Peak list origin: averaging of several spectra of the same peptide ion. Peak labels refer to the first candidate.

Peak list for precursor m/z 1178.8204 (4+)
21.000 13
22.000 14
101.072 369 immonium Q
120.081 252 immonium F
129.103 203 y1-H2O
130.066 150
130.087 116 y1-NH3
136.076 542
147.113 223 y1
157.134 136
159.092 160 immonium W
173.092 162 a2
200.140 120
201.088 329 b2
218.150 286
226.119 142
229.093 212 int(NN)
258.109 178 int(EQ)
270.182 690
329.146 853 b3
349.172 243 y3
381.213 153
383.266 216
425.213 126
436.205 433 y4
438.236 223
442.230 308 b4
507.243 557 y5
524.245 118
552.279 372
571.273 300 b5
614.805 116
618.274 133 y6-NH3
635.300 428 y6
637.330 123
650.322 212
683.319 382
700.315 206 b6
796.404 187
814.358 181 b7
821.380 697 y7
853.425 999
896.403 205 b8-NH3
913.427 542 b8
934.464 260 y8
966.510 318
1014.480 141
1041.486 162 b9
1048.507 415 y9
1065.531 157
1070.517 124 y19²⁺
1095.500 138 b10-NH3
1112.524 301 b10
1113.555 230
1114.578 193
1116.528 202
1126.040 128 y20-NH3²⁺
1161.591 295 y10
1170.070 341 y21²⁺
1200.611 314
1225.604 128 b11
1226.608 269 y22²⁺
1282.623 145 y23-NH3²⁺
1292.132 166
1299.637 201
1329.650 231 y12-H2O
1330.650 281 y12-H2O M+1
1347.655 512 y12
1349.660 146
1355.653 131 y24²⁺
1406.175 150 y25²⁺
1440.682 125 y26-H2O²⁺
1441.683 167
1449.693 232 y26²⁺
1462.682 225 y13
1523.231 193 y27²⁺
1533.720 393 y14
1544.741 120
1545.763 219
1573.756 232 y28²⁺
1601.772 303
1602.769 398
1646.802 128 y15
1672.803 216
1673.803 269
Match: AEQLEENVQALNNLTFSTEELAQIDQHIADGELNLWQASSDK
ID confidence: 0.99
Modifications: none
Chemical formula: C202H315N55O75
Share of listed intensity explained: 59%
Cleavages seen: 31 of 41

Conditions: Organism of origin: Escherichia coli. Fragmentation = HCD.